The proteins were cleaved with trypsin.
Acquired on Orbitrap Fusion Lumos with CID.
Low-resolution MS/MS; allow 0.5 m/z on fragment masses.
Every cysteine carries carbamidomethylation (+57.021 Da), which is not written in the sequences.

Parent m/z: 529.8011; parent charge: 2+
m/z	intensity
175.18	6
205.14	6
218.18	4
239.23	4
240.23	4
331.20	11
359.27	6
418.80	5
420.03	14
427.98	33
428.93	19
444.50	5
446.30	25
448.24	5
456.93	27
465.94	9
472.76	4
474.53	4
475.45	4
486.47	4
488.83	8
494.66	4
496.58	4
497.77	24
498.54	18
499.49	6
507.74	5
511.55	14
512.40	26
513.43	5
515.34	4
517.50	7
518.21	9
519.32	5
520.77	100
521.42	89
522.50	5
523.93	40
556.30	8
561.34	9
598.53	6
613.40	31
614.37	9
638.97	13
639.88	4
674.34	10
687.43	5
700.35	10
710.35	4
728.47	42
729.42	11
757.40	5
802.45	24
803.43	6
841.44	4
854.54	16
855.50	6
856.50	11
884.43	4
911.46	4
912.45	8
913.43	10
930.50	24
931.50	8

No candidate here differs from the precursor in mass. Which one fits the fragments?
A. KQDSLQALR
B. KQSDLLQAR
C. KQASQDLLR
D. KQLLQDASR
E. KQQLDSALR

The answer is KQQLDSALR, option E.

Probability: 99%
Marked peaks: 175.18 is y1; 239.23 is b2-H2O; 359.27 is y3; 446.30 is y4; 456.93 is y8-H2O 2+; 465.94 is y8 2+; 520.77 is prec-H2O 2+; 561.34 is y5; 613.40 is b5; 614.37 is b5 isotope; 674.34 is y6; 700.35 is b6; 802.45 is y7; 803.43 is y7 isotope; 856.50 is a8; 884.43 is b8; 912.45 is y8-H2O; 913.43 is y8-NH3; 930.50 is y8; 931.50 is y8 isotope